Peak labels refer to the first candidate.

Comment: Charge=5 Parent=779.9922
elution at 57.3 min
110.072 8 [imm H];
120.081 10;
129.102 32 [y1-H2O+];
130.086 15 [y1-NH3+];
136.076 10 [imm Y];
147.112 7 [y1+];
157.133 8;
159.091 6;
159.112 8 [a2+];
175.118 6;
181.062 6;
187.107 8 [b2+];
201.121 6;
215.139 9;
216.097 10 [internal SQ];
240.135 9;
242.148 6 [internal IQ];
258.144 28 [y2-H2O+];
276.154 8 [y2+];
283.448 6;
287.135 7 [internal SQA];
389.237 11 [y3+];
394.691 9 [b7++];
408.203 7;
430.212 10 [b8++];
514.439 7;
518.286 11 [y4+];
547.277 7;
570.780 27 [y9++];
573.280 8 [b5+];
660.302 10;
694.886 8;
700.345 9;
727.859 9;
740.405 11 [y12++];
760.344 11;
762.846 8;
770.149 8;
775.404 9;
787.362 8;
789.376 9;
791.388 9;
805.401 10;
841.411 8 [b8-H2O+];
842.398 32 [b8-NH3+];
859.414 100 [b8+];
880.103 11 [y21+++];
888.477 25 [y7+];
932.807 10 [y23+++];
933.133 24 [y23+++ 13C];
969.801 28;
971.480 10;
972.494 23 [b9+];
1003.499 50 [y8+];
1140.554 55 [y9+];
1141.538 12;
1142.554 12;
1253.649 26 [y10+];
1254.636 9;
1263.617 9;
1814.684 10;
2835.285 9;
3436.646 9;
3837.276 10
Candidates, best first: {"VSEKESQAIQSALDQNKMHYEILIHDLQEEIEK": "99%"}
Mods: none | Chemical formula: C168H271N45O59S | Monoisotopic mass: 3894.9309 Da | Share of listed intensity explained: 66% | Taxon: Homo sapiens | Neutral mass: 3894.925 Da | Residues whose order the peaks leave open: V1-S2, E3-E5, S6-Q7, S11-A12, L13-E21, L27-E29

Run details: Sample from Homo sapiens. enzyme=trypsin. Fragmentation was done with HCD.